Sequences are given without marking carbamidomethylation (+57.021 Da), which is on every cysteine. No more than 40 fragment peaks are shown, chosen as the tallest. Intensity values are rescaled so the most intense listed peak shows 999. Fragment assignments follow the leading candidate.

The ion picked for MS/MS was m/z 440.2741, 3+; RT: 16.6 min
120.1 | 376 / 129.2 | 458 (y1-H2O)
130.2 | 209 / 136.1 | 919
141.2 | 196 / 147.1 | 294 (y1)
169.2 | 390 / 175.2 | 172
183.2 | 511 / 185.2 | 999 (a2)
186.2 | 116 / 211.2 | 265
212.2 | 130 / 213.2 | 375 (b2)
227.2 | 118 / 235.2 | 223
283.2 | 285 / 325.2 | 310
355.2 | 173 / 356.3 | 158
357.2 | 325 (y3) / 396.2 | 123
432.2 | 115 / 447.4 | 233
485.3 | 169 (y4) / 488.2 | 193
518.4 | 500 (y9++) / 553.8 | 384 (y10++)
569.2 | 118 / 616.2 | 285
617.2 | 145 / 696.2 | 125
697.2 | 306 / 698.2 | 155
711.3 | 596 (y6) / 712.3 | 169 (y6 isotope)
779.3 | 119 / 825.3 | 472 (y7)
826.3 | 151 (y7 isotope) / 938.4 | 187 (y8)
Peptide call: IVAPINPEKPIK [99%]
Formula: C62H107N15O16; Mass error: -1.2 ppm; Bonds covered: 8 of 11; Stretches of unproven order: I1-V2, P7-E8, P10-I11

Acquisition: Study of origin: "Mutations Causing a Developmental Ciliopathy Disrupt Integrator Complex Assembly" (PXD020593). Species listed for the study: Drosophila melanogaster and Homo sapiens. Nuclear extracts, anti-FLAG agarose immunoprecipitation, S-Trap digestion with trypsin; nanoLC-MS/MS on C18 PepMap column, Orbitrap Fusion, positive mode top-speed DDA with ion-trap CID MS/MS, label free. Sample details: strain: S2. Enzyme: trypsin. The instrument was Orbitrap Fusion. MS2 resolution: low (0.5 m/z tolerance).